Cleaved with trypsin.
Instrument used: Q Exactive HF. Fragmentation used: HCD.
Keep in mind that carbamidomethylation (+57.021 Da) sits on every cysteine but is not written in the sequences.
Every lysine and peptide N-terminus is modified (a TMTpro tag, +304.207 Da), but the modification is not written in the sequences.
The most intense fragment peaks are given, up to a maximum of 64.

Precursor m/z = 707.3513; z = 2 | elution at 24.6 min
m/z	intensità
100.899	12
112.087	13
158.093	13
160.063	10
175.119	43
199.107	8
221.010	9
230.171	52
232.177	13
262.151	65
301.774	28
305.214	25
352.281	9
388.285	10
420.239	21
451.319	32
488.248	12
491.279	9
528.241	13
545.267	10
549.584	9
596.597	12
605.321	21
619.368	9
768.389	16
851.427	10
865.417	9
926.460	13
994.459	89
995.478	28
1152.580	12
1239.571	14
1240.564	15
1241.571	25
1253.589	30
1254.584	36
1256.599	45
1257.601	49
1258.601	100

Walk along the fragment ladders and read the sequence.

With a charge of 2+, the precursor at m/z 707.3513 amounts to 1412.688 Da as a neutral molecule.

The y ions, taken from the C-terminus, build up from water plus a proton (19.018):
y1 175.119: +156.101 = R
y2 262.151: +87.032 = S
y4 488.248: +226.097 = a gap, perhaps E + P
y5 545.267: +57.019 = G
y? 994.459: +449.192 = an unresolved gap
Going from the last y ion to the whole peptide (MH+): 419.24 = D with the terminal +304.21

Reading from the N-terminal end, the b series starts at a proton (1.007):
b1 420.239: +419.232 = D with the terminal +304.21
b2 491.279: +71.040 = A
b3 605.321: +114.042 = N
b4 768.389: +163.068 = Y
b6 926.460: +158.071 = a gap, perhaps A + S, or G + T
b? 1239.571: +313.111 = an unresolved gap
Final b -> MH+ less water: 156.11 = R

Joining the ladders at b 768.389 and y 545.267: 101.05 = T

So far the sequence reads DANYTG<gap 226.097>SR, with masses in place of the unread parts.

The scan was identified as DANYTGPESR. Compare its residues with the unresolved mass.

226.097: PE, 226.095 by calculation
Peptide mass: 1412.686 Da (calculated).

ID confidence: 99%
Peak labels: 175.119 [y1 +R], 262.151 [y2 +S], 488.248 [y4 +PE], 545.267 [y5 +G], 994.459 [y9], 420.239 [b1 +D], 491.279 [b2 +A], 605.321 [b3 +N], 768.389 [b4 +Y], 926.460 [b6 +TG], 1239.571 [b9 +PES], 158.093 [y1-NH3], 528.241 [y5-NH3], 851.427 [b5-H2O], 112.087 [immonium R-NH3], 305.214 [whole tag], 1240.564 [b9 isotope]